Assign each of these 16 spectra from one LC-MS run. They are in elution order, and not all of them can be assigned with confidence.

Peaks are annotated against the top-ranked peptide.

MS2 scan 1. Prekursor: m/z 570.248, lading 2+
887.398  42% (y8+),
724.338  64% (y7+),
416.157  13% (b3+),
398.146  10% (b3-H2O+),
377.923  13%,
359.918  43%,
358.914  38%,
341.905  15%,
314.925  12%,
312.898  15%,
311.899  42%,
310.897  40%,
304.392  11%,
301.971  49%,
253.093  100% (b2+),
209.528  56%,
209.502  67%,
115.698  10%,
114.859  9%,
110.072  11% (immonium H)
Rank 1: DHYGGGSQYR (tentative, 60%); another sequence or form (tentative, 40%)

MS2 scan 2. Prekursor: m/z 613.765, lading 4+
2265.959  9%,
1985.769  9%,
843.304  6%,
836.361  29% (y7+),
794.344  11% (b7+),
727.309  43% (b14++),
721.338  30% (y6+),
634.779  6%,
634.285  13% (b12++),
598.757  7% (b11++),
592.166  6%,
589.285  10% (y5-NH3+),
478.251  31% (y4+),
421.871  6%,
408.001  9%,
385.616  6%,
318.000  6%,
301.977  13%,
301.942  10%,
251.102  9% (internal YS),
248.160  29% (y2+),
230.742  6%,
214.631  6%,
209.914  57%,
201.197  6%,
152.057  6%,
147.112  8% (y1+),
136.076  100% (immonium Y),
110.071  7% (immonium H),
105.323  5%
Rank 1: RNYSGTDHHGAAADYDDQTETK (good, 90%)
Elemental formula: C100H146N32O41; Calculated monoisotopic mass: 2451.0323 Da; Intensity explained: 65%

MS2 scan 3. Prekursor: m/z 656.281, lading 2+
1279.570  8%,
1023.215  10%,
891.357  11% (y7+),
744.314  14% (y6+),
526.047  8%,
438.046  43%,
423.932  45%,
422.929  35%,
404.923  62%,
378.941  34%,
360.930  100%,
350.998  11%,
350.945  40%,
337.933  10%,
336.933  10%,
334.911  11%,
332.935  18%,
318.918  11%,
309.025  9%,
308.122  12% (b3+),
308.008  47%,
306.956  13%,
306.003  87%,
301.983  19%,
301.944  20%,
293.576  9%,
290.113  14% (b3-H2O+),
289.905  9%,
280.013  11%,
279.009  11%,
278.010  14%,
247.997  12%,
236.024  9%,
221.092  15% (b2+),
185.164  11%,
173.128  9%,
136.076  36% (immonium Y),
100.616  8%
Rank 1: YGSLM(+15.99)TDDHEK (good, 90%)
Elemental formula: C54H82N14O22S; Calculated monoisotopic mass: 1310.5449 Da; Intensity explained: 12%

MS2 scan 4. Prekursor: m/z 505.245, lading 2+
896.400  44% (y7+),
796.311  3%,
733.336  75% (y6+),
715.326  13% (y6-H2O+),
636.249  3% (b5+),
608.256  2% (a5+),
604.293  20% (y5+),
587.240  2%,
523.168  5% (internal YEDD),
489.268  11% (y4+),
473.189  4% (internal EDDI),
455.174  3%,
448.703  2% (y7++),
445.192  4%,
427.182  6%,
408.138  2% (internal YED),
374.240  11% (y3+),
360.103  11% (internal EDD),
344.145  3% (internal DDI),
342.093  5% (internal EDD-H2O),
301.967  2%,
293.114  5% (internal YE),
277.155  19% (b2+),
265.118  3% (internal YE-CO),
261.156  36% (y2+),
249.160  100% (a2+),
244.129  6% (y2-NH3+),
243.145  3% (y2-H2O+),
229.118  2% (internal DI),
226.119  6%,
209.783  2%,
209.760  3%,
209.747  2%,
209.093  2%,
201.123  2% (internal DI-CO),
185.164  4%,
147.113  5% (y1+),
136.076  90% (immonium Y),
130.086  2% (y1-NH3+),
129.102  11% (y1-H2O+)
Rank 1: LYEDDINK (firm, 99%)
Elemental formula: C44H68N10O17; Calculated monoisotopic mass: 1008.4764 Da; Intensity explained: 93%

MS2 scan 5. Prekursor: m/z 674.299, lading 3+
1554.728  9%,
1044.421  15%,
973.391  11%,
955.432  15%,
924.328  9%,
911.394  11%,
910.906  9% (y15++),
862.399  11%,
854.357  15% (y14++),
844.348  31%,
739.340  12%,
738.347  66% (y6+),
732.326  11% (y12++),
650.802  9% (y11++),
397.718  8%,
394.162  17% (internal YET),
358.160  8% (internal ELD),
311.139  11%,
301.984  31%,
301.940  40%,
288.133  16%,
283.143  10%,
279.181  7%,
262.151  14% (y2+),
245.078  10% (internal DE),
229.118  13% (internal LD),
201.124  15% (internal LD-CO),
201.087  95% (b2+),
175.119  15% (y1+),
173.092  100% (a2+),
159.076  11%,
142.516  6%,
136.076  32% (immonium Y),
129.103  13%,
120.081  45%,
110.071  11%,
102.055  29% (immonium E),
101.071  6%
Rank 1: AELDEYETM(+15.99)GKPSYESR (good, 90%)
Elemental formula: C85H129N21O34S; Calculated monoisotopic mass: 2019.8732 Da; Intensity explained: 58%

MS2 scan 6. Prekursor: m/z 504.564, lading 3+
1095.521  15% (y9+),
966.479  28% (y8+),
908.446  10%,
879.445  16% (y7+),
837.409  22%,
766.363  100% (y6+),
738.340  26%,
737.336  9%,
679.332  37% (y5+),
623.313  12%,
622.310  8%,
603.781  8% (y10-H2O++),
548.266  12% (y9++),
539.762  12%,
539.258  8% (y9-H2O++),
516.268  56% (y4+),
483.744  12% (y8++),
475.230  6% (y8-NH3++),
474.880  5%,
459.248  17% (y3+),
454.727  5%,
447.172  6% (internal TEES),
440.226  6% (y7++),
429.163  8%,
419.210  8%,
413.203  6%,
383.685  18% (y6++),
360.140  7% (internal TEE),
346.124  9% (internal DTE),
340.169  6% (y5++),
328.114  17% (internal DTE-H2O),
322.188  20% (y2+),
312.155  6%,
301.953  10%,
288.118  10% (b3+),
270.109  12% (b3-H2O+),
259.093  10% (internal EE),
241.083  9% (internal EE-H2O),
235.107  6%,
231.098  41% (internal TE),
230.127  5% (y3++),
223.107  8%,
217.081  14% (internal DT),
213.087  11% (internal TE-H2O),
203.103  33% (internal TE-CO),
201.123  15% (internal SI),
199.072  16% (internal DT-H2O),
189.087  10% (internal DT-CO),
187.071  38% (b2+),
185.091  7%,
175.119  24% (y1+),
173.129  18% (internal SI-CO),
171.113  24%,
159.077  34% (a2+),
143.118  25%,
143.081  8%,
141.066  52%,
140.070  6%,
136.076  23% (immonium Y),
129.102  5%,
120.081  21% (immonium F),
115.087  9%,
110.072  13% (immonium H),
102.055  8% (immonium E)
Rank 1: ADTEESISYGHFR (firm, 99%)
Elemental formula: C65H94N18O24; Calculated monoisotopic mass: 1510.6688 Da; Intensity explained: 72%

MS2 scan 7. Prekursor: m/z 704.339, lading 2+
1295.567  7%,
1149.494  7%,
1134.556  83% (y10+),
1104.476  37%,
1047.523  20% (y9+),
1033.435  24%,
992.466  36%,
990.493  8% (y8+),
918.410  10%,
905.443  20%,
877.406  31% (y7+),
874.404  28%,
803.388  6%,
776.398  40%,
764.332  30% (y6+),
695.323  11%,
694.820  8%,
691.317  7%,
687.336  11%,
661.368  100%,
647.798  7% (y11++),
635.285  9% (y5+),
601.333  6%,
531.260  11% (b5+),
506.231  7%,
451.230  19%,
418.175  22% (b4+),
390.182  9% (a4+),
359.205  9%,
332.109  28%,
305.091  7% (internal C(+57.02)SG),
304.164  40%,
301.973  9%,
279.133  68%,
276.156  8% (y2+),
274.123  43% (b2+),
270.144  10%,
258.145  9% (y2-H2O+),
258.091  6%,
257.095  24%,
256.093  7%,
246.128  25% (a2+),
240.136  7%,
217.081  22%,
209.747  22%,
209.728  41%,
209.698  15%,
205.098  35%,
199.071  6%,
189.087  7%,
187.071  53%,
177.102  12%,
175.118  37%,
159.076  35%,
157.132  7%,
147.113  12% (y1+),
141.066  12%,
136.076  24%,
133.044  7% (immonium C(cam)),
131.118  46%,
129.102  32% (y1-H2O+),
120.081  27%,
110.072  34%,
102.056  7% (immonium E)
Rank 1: IC(+57.02)SGLIEEETEK (firm, 99%)
Elemental formula: C58H98N14O24S; Calculated monoisotopic mass: 1406.6599 Da; Intensity explained: 27%

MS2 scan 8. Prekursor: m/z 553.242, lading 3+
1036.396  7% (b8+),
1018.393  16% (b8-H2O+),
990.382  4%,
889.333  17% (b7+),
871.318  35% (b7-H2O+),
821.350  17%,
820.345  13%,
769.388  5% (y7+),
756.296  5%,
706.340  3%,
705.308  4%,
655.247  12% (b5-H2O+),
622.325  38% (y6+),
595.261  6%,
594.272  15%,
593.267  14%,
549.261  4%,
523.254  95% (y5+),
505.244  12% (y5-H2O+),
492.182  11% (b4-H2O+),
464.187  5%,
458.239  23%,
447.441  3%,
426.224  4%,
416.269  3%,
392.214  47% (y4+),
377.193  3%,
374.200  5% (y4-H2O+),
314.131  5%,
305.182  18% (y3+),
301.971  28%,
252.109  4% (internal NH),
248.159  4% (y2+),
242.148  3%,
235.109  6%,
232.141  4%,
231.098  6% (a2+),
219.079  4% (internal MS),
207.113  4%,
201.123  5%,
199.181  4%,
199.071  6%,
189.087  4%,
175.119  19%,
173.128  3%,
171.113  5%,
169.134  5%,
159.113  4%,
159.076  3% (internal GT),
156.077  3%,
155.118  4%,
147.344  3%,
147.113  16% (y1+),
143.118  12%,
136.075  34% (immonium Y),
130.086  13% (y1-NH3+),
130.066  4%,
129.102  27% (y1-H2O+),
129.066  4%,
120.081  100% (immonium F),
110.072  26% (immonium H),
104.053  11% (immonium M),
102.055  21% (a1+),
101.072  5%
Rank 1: EENHYTDFVMSGTK (firm, 99%)
Elemental formula: C71H104N18O26S; Calculated monoisotopic mass: 1656.7090 Da; Intensity explained: 69%

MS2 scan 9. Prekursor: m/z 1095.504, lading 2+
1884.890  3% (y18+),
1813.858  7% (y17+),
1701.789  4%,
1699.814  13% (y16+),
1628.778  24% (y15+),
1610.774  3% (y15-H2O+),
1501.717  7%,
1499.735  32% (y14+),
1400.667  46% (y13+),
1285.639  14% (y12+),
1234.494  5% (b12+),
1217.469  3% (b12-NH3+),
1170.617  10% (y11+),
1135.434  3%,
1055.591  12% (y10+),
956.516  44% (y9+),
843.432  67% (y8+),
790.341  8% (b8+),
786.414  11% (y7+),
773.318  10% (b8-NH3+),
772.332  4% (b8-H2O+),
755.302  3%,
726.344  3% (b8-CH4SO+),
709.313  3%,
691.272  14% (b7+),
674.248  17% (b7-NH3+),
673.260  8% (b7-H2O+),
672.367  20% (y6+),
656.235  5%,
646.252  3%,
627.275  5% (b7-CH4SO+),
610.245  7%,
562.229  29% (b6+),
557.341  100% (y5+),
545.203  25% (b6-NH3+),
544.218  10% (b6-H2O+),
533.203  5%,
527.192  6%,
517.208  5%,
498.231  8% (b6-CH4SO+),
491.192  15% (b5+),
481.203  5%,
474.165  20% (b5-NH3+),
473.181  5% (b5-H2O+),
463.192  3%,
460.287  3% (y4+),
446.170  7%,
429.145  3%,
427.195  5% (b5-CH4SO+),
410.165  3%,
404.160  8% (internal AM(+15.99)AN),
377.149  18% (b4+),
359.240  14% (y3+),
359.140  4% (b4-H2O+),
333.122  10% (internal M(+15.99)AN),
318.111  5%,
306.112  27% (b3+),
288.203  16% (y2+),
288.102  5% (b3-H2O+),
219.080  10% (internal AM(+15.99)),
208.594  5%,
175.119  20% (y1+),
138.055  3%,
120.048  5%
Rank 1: SAM(+15.99)ANAEVDDDVLGNDPTALR (firm, 99%)
Elemental formula: C88H144N26O37S; Calculated monoisotopic mass: 2188.9906 Da; Intensity explained: 89%

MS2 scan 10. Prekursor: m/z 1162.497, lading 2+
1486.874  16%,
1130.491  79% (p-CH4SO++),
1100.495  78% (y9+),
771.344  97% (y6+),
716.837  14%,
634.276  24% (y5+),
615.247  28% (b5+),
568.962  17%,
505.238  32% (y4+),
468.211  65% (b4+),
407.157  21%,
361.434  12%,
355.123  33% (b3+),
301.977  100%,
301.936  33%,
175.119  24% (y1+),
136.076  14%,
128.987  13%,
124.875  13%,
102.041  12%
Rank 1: (-17.03)-QDQIM(+15.99)SFM(+15.99)EVSEIHENSER (good, 90%)
Elemental formula: C95H146N26O38S2; Calculated monoisotopic mass: 2322.9733 Da; Intensity explained: 63%

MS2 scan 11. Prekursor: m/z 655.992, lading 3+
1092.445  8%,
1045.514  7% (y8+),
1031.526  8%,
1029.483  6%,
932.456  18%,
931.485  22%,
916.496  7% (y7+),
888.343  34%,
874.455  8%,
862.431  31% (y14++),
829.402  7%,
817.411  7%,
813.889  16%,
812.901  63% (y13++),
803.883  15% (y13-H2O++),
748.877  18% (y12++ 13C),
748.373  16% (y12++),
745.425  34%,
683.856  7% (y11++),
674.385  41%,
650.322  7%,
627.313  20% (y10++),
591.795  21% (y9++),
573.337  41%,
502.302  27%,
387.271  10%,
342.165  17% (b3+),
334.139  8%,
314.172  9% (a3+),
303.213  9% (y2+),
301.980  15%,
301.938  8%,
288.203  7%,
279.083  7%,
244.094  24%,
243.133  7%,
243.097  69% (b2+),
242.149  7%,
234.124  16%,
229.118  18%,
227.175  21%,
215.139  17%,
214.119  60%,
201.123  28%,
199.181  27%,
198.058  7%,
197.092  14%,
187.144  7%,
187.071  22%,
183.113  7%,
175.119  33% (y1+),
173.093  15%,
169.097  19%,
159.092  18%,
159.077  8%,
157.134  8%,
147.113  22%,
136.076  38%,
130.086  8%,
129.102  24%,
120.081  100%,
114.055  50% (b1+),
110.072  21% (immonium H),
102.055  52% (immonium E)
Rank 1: (+42.01)-AEVEEIAHEEQNIEKR (firm, 99%)
Elemental formula: C82H132N24O32; Calculated monoisotopic mass: 1964.9439 Da; Intensity explained: 34%
Probably co-isolated: DSSAHNFEFGEATADVIR, 3+, precursor 655.97. Ions: 288.203 (y2+), 387.271 (y3+), 573.337 (y5+), 674.385 (y6+), 874.455 (y8+), 888.343 (b8+), 931.485 (y9+)

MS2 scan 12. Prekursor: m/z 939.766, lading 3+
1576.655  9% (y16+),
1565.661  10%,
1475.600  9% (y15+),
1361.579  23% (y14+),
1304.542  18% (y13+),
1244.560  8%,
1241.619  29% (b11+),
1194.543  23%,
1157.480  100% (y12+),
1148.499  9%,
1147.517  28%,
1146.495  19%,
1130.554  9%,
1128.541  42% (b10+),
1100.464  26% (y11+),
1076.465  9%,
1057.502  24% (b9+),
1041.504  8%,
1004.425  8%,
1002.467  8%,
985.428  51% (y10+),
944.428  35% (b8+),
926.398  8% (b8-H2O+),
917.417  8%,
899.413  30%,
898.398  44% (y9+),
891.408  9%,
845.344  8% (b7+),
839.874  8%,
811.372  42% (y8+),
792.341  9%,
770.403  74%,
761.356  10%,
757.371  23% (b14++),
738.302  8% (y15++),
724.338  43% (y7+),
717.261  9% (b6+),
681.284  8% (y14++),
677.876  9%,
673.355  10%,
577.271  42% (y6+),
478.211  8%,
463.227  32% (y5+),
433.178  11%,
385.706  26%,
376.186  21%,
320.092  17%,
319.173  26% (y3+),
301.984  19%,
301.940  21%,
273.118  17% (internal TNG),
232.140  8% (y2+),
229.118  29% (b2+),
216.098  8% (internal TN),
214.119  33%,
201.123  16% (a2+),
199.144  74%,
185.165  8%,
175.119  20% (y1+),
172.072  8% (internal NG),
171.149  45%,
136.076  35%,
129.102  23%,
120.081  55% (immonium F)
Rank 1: IDEDEDKVLALTNGFGDSSSFNGSSGR (firm, 99%)
Elemental formula: C117H181N33O48; Calculated monoisotopic mass: 2816.2737 Da; Intensity explained: 56%

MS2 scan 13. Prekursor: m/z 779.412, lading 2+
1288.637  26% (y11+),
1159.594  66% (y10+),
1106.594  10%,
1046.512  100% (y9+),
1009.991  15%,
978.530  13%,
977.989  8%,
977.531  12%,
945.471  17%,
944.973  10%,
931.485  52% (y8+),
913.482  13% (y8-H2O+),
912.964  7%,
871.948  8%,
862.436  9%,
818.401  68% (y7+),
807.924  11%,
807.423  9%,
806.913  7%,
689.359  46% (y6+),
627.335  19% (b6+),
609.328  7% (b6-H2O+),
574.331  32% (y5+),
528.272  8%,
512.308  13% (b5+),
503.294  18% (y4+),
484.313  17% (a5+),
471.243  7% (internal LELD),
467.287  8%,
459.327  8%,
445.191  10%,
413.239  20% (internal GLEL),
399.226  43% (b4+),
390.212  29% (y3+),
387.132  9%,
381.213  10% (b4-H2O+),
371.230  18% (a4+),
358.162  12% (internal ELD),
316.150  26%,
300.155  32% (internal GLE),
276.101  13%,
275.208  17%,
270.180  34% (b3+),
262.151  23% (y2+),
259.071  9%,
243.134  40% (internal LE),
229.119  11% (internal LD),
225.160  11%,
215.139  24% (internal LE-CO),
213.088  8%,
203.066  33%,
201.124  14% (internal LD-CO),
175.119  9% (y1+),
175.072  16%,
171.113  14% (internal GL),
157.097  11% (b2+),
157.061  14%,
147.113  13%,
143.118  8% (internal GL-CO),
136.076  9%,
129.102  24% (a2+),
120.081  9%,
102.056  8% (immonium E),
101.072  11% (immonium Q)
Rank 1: VGLELDLEDALQSR (firm, 99%)
Elemental formula: C66H112N18O25; Calculated monoisotopic mass: 1556.8046 Da; Intensity explained: 71%

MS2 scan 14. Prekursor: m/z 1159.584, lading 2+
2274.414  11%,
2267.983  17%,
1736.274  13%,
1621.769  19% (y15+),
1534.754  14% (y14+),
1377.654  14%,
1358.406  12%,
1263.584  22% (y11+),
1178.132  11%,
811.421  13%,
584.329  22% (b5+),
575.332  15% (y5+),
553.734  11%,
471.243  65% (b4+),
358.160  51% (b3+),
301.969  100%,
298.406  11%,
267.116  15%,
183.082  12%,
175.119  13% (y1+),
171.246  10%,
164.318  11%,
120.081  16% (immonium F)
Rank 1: LDELLISSAIC(+57.02)NGEDLGPFVR (good, 90%)
Elemental formula: C101H164N26O34S; Calculated monoisotopic mass: 2317.1624 Da; Intensity explained: 48%

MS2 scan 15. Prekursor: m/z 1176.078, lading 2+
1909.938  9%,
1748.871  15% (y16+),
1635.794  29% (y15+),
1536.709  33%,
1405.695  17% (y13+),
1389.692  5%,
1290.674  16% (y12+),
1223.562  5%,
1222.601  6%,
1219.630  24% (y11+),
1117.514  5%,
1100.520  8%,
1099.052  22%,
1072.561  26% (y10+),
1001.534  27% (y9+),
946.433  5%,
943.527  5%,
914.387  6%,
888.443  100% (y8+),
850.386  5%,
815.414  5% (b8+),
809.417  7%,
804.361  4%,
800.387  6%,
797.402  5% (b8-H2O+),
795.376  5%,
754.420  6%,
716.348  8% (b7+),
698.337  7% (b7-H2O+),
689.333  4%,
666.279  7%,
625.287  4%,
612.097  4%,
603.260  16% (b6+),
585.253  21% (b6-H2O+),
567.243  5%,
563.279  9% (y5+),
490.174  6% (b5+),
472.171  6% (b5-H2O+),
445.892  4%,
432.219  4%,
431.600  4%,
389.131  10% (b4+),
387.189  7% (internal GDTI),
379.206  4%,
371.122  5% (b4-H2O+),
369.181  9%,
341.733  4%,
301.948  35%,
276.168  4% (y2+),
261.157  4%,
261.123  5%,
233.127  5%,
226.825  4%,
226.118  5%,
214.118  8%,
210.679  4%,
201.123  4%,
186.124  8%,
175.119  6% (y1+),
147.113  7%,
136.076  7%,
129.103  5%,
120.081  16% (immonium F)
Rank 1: TDGDTIIVMDAFALPVEGTETR (firm, 99%)
Elemental formula: C101H163N25O37S; Calculated monoisotopic mass: 2350.1362 Da; Intensity explained: 56%

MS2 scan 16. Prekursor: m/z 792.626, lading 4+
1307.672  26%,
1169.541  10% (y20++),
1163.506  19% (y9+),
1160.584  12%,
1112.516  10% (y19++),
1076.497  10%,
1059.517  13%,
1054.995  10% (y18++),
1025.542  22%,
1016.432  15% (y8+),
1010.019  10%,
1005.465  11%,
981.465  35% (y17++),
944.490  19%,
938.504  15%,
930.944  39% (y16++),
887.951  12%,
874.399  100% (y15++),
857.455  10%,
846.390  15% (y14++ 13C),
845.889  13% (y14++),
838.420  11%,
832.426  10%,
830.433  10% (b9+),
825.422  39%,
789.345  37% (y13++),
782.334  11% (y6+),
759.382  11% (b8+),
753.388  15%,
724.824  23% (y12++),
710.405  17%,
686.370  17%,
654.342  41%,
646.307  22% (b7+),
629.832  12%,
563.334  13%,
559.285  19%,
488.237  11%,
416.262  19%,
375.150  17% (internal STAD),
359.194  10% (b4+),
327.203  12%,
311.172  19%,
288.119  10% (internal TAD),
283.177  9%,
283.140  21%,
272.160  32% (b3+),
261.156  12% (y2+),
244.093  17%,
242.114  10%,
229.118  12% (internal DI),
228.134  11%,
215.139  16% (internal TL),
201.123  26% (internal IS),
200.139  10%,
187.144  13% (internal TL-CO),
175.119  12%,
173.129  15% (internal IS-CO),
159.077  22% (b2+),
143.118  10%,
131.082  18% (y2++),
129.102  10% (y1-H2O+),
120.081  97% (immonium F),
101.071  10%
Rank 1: SAISTADIANDFTLGIEGEVFSFSHC(+57.02)HNK (firm, 99%)
Elemental formula: C138H207N37O47S; Calculated monoisotopic mass: 3166.4666 Da; Intensity explained: 57%

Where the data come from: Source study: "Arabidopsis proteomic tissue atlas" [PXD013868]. The sample under study is from Arabidopsis thaliana. Atlas of the proteome and phosphoproteome of 30 tissues of Arabidopsis thaliana Col-0, with protein complex profiling by size-exclusion chromatography in leaf, flower and root, and a seed protein chase experiment with cycloheximide or MG132 over 8 to 24 h. Each sample was deeply fractionated offline, so runs are fractions of samples. Experimental condition: strain: Columbia-0; genotype: wild type. Proteolytic enzyme: trypsin. Which instrument and fragmentation? Q Exactive HF and HCD.